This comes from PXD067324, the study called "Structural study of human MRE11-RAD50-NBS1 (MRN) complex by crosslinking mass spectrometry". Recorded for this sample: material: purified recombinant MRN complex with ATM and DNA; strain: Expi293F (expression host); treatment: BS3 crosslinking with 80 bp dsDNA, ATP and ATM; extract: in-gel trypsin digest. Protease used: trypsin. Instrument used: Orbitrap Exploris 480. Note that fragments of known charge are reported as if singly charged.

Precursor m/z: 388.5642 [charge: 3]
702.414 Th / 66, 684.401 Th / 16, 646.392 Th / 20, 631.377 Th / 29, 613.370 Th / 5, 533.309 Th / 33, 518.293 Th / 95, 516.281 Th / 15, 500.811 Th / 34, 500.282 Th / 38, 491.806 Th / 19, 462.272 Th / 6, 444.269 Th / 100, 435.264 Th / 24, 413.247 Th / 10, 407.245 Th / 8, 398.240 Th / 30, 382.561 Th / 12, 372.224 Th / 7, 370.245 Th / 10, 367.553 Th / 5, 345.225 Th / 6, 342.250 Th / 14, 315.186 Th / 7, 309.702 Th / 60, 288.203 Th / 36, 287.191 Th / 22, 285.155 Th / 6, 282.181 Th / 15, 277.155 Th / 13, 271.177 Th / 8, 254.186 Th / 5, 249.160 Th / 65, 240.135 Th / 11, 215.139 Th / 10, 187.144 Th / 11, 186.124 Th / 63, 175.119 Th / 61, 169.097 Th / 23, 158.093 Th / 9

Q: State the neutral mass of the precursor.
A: Applying (m/z − 1.00728) × 3 yields 1162.671 Da.

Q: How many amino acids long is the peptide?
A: 9 residues in total.

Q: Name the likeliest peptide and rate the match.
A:
1) YIK(+57.02)ALETLR (confidence 90%)

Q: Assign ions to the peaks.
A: 175.119: y1 +R, 288.203: y2 +L, 518.293: y4 +ET, 631.377: y5 +L, 702.414: y6 +A, 444.269: y7²⁺ +K(+57.02), 500.811: y8²⁺ +I, 277.155: b2 +YI, 462.272: b3 +K(+57.02), 533.309: b4 +A, 646.392: b5 +L, 158.093: y1-NH3, 271.177: y2-NH3, 372.224: y3-NH3, 186.124: y3-H2O²⁺, 500.282: y4-H2O, 613.370: y5-H2O, 684.401: y6-H2O, 435.264: y7-H2O²⁺, 491.806: y8-H2O²⁺, 516.281: b4-NH3, 315.186: b5-NH3²⁺, 249.160: a2, 382.561: prec-H2O³⁺, 187.144: int. TL-CO, 215.139: int. TL, 370.245: int. IK(+57.02)A